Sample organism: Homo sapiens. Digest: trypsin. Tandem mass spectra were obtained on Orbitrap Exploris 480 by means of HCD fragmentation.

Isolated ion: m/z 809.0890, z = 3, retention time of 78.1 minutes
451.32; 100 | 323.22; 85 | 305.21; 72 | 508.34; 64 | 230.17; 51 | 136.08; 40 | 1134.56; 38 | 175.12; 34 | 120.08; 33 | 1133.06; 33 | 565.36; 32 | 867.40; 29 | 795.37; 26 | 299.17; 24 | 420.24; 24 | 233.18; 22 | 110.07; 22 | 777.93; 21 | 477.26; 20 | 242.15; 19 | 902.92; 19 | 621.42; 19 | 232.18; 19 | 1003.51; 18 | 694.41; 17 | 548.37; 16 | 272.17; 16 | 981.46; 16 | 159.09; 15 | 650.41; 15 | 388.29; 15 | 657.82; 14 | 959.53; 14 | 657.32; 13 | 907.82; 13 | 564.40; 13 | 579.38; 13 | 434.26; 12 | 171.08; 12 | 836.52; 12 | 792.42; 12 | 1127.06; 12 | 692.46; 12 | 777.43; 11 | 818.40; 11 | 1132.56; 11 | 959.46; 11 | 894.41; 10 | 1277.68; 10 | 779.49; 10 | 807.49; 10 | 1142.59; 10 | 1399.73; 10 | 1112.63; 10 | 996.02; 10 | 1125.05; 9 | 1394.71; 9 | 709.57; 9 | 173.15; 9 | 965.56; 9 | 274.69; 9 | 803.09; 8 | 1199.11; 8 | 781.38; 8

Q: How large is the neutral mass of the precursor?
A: Applying (m/z − 1.00728) × 3 yields 2424.245 Da.

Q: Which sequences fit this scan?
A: (tmtpro)-DSGRDYVSQ(deam)FEGSALGK(tmtpro) [highly likely]

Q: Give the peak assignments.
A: 451.32 y1, 508.34 y2, 621.42 y3, 692.46 y4, 779.49 y5, 836.52 y6, 965.56 y7, 1112.63 y8, 1003.51 y16++, 420.24 b1, 657.32 b9++, 795.37 b11++, 867.40 b13++, 902.92 b14++, 959.46 b15++, 818.40 b5-NH3, 981.46 b6-NH3, 894.41 b14-NH3++, 803.09 precursor-H2O+++, 242.15 ALG internal, 120.08 F immonium, 136.08 Y immonium, 305.21 intact tag, 657.82 b9++ M+1

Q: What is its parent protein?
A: Apolipoprotein A-I (APOA1, P02647), residues 48 to 64.

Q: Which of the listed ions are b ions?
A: b1, b9, b11, b13, b14 and b15.